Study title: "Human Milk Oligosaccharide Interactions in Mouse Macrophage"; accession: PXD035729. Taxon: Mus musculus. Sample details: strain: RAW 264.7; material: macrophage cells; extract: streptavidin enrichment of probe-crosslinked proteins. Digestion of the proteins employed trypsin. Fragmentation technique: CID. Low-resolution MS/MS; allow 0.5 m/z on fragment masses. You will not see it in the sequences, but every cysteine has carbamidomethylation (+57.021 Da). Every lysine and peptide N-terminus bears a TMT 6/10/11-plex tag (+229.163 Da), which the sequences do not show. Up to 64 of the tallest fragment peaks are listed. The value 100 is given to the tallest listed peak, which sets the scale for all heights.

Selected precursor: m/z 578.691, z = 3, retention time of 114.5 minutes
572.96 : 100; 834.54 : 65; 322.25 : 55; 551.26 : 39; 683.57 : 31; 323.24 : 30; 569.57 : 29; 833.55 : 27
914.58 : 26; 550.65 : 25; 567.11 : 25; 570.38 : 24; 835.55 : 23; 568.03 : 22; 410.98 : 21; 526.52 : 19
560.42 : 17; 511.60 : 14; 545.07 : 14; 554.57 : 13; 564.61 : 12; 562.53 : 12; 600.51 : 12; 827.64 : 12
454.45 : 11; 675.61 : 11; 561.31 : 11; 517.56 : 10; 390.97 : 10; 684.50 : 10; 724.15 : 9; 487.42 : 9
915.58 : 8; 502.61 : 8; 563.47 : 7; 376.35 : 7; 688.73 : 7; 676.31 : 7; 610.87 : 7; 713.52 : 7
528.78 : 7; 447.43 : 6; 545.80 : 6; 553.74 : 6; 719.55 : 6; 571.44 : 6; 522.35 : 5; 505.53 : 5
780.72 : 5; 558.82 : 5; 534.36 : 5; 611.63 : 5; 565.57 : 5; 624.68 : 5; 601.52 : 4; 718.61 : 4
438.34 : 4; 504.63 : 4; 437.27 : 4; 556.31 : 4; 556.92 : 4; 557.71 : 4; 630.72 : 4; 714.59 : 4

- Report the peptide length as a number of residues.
  14 residues.

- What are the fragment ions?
  y4 487.42
y5 +L 600.51
y6 +L 713.52
y7 +N 827.64
y8 +S 914.58
y9++ +H 526.52
b5 683.57
b6++ +H 410.98
b7++ +S 454.45
b8++ +N 511.60
b12++ 724.15
b13++ +L 780.72
y9-H2O++ 517.56
parent-H2O+++ 572.96
y5 13C 601.52
b5 13C 684.50
y6 13C 714.59
y8 13C 915.58

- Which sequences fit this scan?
  GIAVLHSNLLQALR
Estimated confidence: 99%

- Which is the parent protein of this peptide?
  Interferon-induced protein 44 (Ifi44, Q8BV66), residues 157 to 170.

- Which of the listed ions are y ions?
  y4, y5, y6, y7, y8 and y9.